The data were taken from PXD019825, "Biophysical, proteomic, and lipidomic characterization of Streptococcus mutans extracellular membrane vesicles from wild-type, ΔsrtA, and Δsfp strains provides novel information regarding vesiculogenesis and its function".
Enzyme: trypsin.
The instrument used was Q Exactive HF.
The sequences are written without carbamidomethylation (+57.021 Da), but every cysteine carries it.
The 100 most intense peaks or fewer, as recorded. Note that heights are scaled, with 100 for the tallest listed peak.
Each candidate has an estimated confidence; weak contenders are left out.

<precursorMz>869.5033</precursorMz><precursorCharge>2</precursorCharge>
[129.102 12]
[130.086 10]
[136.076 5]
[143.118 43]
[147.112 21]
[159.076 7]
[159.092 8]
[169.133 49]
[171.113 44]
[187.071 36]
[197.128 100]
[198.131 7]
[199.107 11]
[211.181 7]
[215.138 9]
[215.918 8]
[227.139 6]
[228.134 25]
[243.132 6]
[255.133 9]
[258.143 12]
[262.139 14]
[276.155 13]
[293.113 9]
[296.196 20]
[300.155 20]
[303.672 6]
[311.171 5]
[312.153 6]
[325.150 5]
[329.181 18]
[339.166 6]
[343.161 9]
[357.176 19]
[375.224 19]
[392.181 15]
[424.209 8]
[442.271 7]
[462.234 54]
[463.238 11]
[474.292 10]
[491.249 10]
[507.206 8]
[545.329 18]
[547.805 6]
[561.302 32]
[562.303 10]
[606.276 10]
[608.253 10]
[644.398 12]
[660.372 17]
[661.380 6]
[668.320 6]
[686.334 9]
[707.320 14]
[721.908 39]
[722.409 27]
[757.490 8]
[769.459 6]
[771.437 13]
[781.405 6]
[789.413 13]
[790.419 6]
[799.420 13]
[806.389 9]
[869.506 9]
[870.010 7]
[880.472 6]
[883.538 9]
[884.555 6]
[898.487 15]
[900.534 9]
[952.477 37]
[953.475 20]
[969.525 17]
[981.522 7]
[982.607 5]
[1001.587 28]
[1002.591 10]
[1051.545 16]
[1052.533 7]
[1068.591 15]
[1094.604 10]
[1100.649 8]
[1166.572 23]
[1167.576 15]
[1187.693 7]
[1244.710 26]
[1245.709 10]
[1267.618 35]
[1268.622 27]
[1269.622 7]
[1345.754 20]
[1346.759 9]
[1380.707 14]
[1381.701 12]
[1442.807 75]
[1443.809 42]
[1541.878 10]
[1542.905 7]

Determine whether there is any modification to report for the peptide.
Yes, the peptide is modified: methylation on E10.

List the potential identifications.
{"VPVPTGSVTE(+14.02)LVAVLDK": "90%"}

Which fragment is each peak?
147.112 (y1); 262.139 (y2); 375.224 (y3); 474.292 (y4); 545.329 (y5); 644.398 (y6); 900.534 (y8); 1001.587 (y9); 1100.649 (y10); 1187.693 (y11); 1244.710 (y12); 1345.754 (y13); 1442.807 (y14); 721.908 (y14++); 1541.878 (y15); 771.437 (y15++); 197.128 (b2); 296.196 (b3); 981.522 (b10); 1094.604 (b11); 129.102 (y1-H2O); 130.086 (y1-NH3); 169.133 (a2); 869.506 (parent++); 343.161 (int(PTGS)); 198.131 (b2 isotope); 722.409 (y14++ isotope); 870.010 (parent++ isotope); 1002.591 (y9 isotope); 1245.709 (y12 isotope); 1346.759 (y13 isotope); 1443.809 (y14 isotope)

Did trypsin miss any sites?
None.